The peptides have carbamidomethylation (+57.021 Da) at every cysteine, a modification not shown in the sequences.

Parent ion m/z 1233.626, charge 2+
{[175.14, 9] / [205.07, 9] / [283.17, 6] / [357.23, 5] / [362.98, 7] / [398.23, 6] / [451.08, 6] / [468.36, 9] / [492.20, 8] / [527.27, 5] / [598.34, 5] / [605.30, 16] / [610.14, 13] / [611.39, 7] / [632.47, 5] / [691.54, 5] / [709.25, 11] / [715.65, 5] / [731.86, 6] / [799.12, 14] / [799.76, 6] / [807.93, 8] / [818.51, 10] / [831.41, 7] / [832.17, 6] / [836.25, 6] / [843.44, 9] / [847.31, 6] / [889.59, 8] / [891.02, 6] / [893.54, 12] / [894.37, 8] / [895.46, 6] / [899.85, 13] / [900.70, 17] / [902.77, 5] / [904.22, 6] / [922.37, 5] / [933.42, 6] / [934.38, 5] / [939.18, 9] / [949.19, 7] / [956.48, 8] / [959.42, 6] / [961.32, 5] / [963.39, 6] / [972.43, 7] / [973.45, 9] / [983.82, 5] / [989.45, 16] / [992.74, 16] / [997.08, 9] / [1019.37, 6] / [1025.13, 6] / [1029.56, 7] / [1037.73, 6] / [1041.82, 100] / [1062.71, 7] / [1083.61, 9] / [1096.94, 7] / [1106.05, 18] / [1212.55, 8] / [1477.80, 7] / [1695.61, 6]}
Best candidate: [+43.0058]-VIEPGQGGAHPTATDVALVNYTGR
Match confidence: 0.35
Not ruled out: something else, probability 0.65
Fragment annotation:
y1 175.14
y5 610.14
y6 709.25
y8 893.54
y9 992.74
y14 1477.80
y15(2+) 807.93
y16(2+) 843.44
y18(2+) 900.70
y21(2+) 1041.82
y22(2+) 1106.05
b10 989.45
y15-H2O(2+) 799.12
b10-NH3 972.43
a3 357.23
y8 iso1 894.37

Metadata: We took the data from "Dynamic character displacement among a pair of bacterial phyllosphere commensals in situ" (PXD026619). Species in the dataset: Rhizobium sp. Leaf68 and Sphingomonas sp. Leaf257. enzyme=trypsin. The mass spectrometer used was Orbitrap Fusion, with HCD as the fragmentation method. Fragments were measured at unit resolution, so match them within 0.5 m/z.